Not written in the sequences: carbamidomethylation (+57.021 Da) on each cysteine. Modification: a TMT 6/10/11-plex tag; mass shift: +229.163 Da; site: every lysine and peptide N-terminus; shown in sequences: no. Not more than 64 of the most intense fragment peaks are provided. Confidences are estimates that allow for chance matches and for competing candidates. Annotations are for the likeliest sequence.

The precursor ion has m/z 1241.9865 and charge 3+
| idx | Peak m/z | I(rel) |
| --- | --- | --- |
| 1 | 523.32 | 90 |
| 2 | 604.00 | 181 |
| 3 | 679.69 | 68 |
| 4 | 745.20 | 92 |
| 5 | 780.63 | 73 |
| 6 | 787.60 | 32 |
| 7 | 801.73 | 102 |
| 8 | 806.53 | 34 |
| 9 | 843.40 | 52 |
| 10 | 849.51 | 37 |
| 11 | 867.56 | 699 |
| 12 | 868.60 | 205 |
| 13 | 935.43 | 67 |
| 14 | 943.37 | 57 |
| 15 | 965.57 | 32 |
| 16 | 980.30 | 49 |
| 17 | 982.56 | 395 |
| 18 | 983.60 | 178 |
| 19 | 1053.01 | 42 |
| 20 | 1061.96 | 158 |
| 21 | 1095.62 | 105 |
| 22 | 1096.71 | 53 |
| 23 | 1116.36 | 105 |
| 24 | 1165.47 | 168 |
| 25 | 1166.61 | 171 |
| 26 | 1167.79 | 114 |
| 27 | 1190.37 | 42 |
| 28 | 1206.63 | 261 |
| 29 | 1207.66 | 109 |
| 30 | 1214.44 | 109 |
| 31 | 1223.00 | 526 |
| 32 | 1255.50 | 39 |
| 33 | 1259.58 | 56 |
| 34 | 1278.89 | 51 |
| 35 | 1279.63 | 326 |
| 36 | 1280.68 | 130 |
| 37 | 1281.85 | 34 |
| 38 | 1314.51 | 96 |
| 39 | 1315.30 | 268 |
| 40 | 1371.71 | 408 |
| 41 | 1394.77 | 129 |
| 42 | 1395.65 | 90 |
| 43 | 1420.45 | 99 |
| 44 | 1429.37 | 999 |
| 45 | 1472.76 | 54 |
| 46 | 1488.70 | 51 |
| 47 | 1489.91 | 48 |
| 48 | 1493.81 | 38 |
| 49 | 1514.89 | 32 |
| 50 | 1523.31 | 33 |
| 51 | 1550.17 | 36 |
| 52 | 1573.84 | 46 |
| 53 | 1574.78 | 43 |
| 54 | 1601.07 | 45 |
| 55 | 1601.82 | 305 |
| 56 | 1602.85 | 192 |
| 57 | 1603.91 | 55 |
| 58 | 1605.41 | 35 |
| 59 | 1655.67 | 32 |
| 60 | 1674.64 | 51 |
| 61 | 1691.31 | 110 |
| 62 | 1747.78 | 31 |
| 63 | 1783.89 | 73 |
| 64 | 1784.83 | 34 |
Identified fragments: -
Proposed sequence: unassigned
Observed mass: 3722.938 Da

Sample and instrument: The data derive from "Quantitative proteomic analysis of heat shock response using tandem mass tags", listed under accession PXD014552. The sample is from Saccharomyces cerevisiae. Reduction (TCEP), alkylation (iodoacetamide), chloroform-methanol cleanup, trypsin digestion, Sep-Pak desalting, TMT 2-plex labelling, basic-pH C18 fractionation into super-fractions, nano-LC C18 on Orbitrap Fusion/Lumos with CID MS2 ion trap and SPS-HCD MS3 (multinotch). Recorded for this sample: run type: fraction series; method: TMT 2-plex, multinotch SPS-MS3, Orbitrap Fusion; fraction: super-fraction 7. Fragment m/z values are accurate only to about 0.5.